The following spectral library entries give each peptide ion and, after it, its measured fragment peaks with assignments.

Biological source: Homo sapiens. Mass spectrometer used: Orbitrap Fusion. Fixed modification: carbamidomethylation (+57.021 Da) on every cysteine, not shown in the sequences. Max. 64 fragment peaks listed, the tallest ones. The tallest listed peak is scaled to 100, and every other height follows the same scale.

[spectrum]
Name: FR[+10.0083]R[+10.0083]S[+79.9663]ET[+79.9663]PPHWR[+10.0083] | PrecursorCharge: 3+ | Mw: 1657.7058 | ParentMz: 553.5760
#Product m/z	I(rel)	assignment
120.080	5	F immonium
136.075	2
185.126	7	y1
240.650	3	b3(2+)
254.635	3	y3(2+)
272.171	3
275.161	10	b4-H3PO4(2+)
303.162	6	y4(2+)
319.708	7
324.148	5	b4(2+)
325.685	4
339.682	9	b5-H3PO4(2+)
351.688	21	y5(2+)
371.206	4	y2
372.194	4
374.673	3
380.700	3
381.201	28
388.671	2	b5(2+)
390.206	11
406.718	3
416.192	2
421.185	6
429.684	3
429.731	3
430.189	57	b6-H3PO4(2+)
448.567	6
467.247	2
473.251	4
473.583	5
476.243	3
479.586	2
481.225	3
481.917	4
482.251	28
483.726	3
487.924	12
488.257	100
490.246	2	y3-H2O
493.926	4
494.261	35
498.267	2
500.262	2
504.755	37
506.242	2
508.264	6	y3
513.760	2
514.911	10
520.581	8
520.916	53	parent-H3PO4(3+)
526.920	9
536.261	2
546.782	2
587.297	2
605.317	24	y4
639.338	2
684.352	6
701.368	3
702.369	58	y5
743.366	3
761.390	5
785.406	4	y6-H3PO4
859.370	11	b6-H3PO4
914.446	3	y7-H3PO4
Certainty: confident, 99%

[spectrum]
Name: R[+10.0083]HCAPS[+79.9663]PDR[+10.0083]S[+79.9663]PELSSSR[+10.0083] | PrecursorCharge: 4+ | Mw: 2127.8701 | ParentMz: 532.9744
#Product m/z	I(rel)	assignment
120.080	11
133.043	10	C(cam) immonium
137.116	30
152.591	10	b2(2+)
167.081	16
178.096	13
185.127	17	y1
187.102	19
218.609	36
222.621	23
232.606	94	b3(2+)
254.128	29
265.058	9	int. PS[+79.9663]
268.125	43	b4(2+)
304.175	32	b2
351.163	43	b6-H3PO4(2+)
356.637	11
359.191	25	y3
373.196	12
383.514	16
416.173	20
446.223	96	y4
448.217	12
464.206	31	b3
482.208	17
483.986	17
484.238	10
491.538	14
494.924	9
499.561	18
500.930	53
507.249	65	a4
508.245	12	a4 M+1
508.480	24	parent-H3PO4(4+)
508.731	10	parent-H3PO4(4+) M+1
510.770	13	y9-H3PO4(2+)
535.243	100	b4
559.308	59	y5
559.763	13	y9(2+)
574.380	9
574.767	22
582.282	13
607.802	9
614.291	15	b5-H2O
616.810	51	y11-H3PO4(2+)
623.759	9	b10-H3PO4(2+)
651.322	15
656.315	19
656.797	10	y11-H2O(2+)
665.316	48
665.806	43
674.320	14
687.815	21
688.329	14
690.841	14
699.847	64
700.332	30
701.319	22	b6-H3PO4
705.300	11
708.852	15
714.307	57
736.803	26	b12-H3PO4(2+)
748.836	29	y13-H3PO4(2+)
785.403	50	y7
Certainty: confident, 99%

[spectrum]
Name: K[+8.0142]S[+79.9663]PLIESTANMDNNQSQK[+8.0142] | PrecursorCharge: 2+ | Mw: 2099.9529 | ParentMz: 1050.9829
#Product m/z	I(rel)	assignment
136.060	99
136.073	14
137.115	35	y1-H2O
152.055	100
161.058	11
183.147	11	int. PL-CO
192.074	14
206.135	68	b2-H3PO4
211.141	16	int. PL
216.085	93
232.081	12
241.081	13
250.094	12
252.105	16
266.155	11	y2-NH3
280.162	54
281.160	10
282.177	14
304.110	33	b2
309.162	10
312.043	26
324.225	15	int. PLI
339.196	50
370.214	28	y3
378.137	13	int. S[+79.9663]PL
416.272	25	b4-H3PO4
422.242	14
438.270	12
492.062	15
498.269	14	y4
501.358	13
522.286	15
529.351	67	b5-H3PO4
612.311	11	y5
627.326	13	b5
658.395	13	b6-H3PO4
695.359	25
705.844	12
715.856	11
716.357	20
726.350	33	y6
755.815	10
802.772	12
841.375	25	y7
890.899	12	y16-NH3(2+)
895.419	24
899.414	28	y16(2+)
933.935	14	y17-H3PO4(2+)
934.419	23
972.417	25	y8
992.981	20
993.461	34
1001.975	92	parent-H3PO4(2+)
1042.450	25	parent-NH3(2+)
1086.463	13	y9
1087.424	11
1157.480	28	y10
1258.550	13	y11
1345.553	43	y12
1474.584	38	y13
1475.598	40	y13 M+1
1476.627	18
1587.662	27	y14
1797.832	19	y16
Certainty: confident, 99%

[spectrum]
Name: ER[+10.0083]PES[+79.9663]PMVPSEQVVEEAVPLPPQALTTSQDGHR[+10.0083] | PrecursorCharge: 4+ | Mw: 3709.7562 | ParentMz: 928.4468
#Product m/z	I(rel)	assignment
129.102	3
136.075	3
183.148	4	int. PL-CO
185.127	2	y1
211.143	4	int. PL
229.118	2	int. VE
241.081	2	int. EE-H2O
259.092	3	int. EE
296.159	2	b2
314.134	2	int. PSE
330.129	3	int. EEA
331.161	3
358.160	2	int. VEE
379.207	5	y3
429.197	4	int. VEEA
442.193	12	int. PSEQ
541.262	7	int. PSEQV
591.275	4	b5-H3PO4
600.764	5
640.329	5	int. PSEQVV
657.307	4
660.830	5	y12(2+)
700.349	3	y13-H2O(2+)
700.848	3	y13-NH3(2+)
704.351	3
706.836	3
708.855	8
709.355	100	y13(2+)
729.303	2	b12(2+)
729.825	3
742.359	3
755.379	4
769.371	3
778.837	4	b13(2+)
810.376	2	y7
812.411	2
814.423	18	y15(2+)
862.771	2
863.955	5	y16(2+)
890.440	3
895.436	2
898.416	4
903.906	4
904.147	2
911.420	5	y8
918.433	12	b8-H3PO4
919.996	2
920.461	2
969.448	3
970.430	4
978.944	2
988.428	2	a8
998.401	11	b8-H2O
1014.478	3
1015.420	2
1016.412	19	b8
1024.491	3
1039.499	3
1063.464	3
1095.534	3	y10
1098.492	5
1320.649	6	y12
1417.697	9	y13
1627.837	3	y15
Certainty: confident, 99%

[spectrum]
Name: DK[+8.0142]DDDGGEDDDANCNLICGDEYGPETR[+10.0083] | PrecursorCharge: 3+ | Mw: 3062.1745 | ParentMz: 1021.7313
#Product m/z	I(rel)	assignment
133.042	9	C(cam) immonium
136.061	10
137.116	10
152.056	13
159.091	5
173.494	6
185.126	9	y1
216.087	9
234.132	5	b2-H2O
245.076	4	int. ED
249.107	5
252.142	5	b2
274.091	5
275.080	16	int. NC
286.174	22	y2
333.085	10	int. CGD
367.168	5	b3
388.164	6	int. CNL
389.122	4	int. NCN
447.207	12
462.129	8	int. CGDE
482.196	9	b4
512.269	19	y4
551.266	4
569.292	50	y5
597.227	16	b5
665.410	6
678.282	4
685.740	5	b13(2+)
711.265	6	b7
720.250	4
732.354	33	y6
757.244	4	b14-NH3(2+)
765.751	7	b14(2+)
766.257	8	b14(2+) M+1
815.889	8
823.280	5	b8-NH3
824.892	7
840.313	9	b8
843.386	7	y7-H2O
861.397	26	y7
870.812	5	b16-NH3(2+)
873.882	5
879.318	16	b16(2+)
924.908	5
955.340	9	b9
965.463	4
973.905	4
974.458	4
976.420	13	y8
989.442	5
1023.448	5
1033.446	56	y9
1070.355	5	b10
1175.462	6	y10-H2O
1176.457	10	y10-NH3
1185.398	7	b11
1193.476	100	y10
1256.434	7	b12
1306.558	38	y11
1316.545	5
1370.478	5	b13
1371.469	6	b13 M+1
1420.637	5
Certainty: confident, 99%